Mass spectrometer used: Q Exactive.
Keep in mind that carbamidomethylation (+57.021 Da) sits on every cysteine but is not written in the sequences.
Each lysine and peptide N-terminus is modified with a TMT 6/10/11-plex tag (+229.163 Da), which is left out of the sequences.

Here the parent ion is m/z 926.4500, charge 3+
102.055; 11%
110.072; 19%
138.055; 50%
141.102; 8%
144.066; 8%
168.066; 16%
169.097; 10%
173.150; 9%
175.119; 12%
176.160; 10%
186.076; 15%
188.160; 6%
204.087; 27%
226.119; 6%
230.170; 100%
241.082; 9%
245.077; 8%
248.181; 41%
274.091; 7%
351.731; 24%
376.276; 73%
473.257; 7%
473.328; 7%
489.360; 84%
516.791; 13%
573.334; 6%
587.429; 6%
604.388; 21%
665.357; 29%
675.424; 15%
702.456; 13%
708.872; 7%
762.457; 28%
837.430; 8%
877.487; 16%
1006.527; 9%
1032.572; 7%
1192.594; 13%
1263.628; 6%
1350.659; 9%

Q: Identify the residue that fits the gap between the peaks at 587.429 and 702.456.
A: With a residue mass of 115.027, aspartate (D) matches the gap of 115.027.

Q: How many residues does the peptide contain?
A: Length: 19 residues.

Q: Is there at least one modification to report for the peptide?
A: Yes, record phosphorylation on S7.

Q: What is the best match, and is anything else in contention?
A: {"KDSNELS[Phospho]DSAGEEDSADLK": 0.98}

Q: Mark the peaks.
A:
| m/z | ion |
|---|---|
| 230.170 | intact tag |
| 489.360 | y2+ |
| 376.276 | y1+ |
| 665.357 | b8-H3PO4++ |
| 762.457 | y5+ |
| 351.731 | b2++ |
| 604.388 | y3+ |
| 877.487 | y6+ |
| 675.424 | y4+ |
| 1192.594 | y9+ |
| 702.456 | b2+ |
| 516.791 | b5++ |
| 102.055 | imm. E |
| 1006.527 | y7+ |
| 1350.659 | y11+ |
| 837.430 | b12-H3PO4++ |
| 245.077 | int. ED |
| 1032.572 | b5+ |
| 708.872 | b9-H3PO4++ |
| 573.334 | b6++ |
| 587.429 | b1+ |
| 1263.628 | y10+ |